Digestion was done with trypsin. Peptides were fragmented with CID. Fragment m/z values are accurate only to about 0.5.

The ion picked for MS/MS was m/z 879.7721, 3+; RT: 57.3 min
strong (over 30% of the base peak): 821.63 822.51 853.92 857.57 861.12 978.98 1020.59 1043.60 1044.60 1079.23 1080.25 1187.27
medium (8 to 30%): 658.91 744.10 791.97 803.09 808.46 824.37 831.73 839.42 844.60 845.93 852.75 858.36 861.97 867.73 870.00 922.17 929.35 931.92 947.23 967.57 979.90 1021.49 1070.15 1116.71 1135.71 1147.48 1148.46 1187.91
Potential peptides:
* YTCLAENEAGSQTSVGELIVKEPAK - 90%
Modifications: none | Formula: C113H185N29O41S | Intensity explained: 37% | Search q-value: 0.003 | Measured neutral mass: 2636.294 Da | Order not shown by the fragments: Y1-T2, A9-K25
Marked peaks:
* 1079.23 = y21++
* 978.98 = y19++
* 1043.60 = y20++
* 857.57 = y17++
* 1187.27 = y23++
* 922.17 = y18++
* 791.97 = y23+++
* 1135.71 = y22++